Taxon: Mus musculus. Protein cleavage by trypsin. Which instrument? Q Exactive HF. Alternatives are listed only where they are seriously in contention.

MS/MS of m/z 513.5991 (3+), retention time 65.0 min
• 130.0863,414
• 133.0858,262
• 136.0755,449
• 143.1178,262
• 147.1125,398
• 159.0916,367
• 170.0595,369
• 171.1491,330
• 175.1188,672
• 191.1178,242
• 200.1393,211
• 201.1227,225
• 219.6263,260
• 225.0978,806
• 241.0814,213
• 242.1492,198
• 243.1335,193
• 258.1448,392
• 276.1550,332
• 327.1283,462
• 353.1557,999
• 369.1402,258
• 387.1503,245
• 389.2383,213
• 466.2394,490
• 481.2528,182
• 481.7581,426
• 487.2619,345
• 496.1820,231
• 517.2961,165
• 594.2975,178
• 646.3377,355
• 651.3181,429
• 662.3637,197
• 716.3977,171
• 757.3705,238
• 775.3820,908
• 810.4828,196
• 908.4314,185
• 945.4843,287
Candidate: SHQIQGLEEQIEK
Probability correct: 99%
PTMs: none
Chemical formula: C65H107N19O24
Theoretical neutral mass: 1537.7736 Da
Error: +1.2 ppm
Intensity explained: 55%
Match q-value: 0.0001
Organism: Mus musculus
Neutral mass: 1537.775 Da
Order not shown by the fragments: S1-H2
Labelled peaks: 130.0863 y1-NH3 | 147.1125 y1 | 225.0978 b2 | 242.1492 int. QI | 243.1335 int. LE | 258.1448 y2-H2O | 276.1550 y2 | 353.1557 b3 | 369.1402 int. EEQ-H2O | 387.1503 int. EEQ | 389.2383 y3 | 466.2394 b4 | 517.2961 y4 | 594.2975 b5 | 646.3377 y5 | 651.3181 b6 | 757.3705 y6-H2O | 775.3820 y6 | 945.4843 y8